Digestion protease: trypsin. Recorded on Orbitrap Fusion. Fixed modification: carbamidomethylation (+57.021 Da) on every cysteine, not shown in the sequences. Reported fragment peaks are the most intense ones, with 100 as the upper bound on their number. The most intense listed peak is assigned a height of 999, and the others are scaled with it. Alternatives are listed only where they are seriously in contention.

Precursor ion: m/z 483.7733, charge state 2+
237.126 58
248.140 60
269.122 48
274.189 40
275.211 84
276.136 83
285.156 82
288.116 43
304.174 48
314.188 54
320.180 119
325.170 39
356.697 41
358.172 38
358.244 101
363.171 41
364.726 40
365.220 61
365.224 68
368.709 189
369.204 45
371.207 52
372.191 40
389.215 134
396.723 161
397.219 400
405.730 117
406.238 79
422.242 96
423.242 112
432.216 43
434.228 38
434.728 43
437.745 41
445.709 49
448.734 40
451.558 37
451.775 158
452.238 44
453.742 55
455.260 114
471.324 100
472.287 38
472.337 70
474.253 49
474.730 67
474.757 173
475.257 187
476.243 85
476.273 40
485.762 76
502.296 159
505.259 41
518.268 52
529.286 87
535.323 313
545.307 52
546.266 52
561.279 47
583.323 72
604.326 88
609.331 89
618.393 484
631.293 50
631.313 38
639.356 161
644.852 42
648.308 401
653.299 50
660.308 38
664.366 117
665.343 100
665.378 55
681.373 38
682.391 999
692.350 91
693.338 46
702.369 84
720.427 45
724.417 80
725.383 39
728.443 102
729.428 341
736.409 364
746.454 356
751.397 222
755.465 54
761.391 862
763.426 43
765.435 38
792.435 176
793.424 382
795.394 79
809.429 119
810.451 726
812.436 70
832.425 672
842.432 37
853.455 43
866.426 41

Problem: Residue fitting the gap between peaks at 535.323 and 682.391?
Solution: Gap: 147.068 | Match: phenylalanine (F) | Residue mass: 147.068

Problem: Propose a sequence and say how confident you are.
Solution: {"GVQFLM[+15.9949]KK": "99%"}

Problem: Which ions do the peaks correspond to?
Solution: 682.391 = y(5), 810.451 = y(6), 618.393 = y(5)-CH4SO, 397.219 = y(6)-NH3++, 793.424 = y(6)-NH3, 746.454 = y(6)-CH4SO, 535.323 = y(4), 475.257 = parent-NH3++, 451.775 = parent-CH4SO++, 389.215 = internal QFL, 405.730 = y(6)++, 455.260 = y(7)++, 358.244 = y(3)-CH4SO, 471.324 = y(4)-CH4SO, 422.242 = y(3), 692.350 = b(6), 275.211 = y(2), 285.156 = b(3), 665.378 = y(5)-NH3, 545.307 = b(5), 432.216 = b(4)

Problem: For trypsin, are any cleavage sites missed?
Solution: Yes, 1; the enzyme did not cut after K7.